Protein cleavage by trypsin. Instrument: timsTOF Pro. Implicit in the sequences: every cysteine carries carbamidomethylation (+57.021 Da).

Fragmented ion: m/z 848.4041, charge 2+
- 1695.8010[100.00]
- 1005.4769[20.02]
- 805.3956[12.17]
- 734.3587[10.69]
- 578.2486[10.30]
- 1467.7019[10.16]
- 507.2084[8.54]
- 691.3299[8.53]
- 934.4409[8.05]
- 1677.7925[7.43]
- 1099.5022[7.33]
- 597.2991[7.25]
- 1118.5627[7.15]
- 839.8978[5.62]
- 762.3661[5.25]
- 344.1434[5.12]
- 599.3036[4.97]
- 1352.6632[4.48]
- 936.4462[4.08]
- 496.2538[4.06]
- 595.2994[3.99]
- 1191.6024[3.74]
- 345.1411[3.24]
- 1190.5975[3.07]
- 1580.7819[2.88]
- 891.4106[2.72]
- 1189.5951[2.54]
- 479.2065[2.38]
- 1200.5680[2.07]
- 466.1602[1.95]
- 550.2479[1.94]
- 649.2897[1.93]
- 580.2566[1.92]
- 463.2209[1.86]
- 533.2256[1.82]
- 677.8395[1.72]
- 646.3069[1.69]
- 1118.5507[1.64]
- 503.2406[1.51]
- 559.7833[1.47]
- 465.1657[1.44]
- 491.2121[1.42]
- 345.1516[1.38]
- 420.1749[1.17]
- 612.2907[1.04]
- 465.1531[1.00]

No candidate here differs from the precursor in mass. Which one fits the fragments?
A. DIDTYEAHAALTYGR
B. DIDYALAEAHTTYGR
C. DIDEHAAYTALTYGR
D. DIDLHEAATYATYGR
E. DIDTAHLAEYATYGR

Answer: B

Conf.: near certain
Peak identities: 496.25 y4, 597.30 y5, 734.36 y6, 805.40 y7, 934.44 y8, 1005.48 y9, 503.24 y9^2, 1118.56 y10, 559.78 y10^2, 1189.60 y11, 595.30 y11^2, 1352.66 y12, 1467.70 y13, 1580.78 y14, 344.14 b3, 507.21 b4, 578.25 b5, 691.33 b6, 762.37 b7, 891.41 b8, 1099.50 b10, 550.25 b10^2, 1200.57 b11, 839.90 prec-NH3^2, 1695.80 prec, 463.22 internal-IDYA, 1190.60 y11 M+1, 1191.60 y11 M+2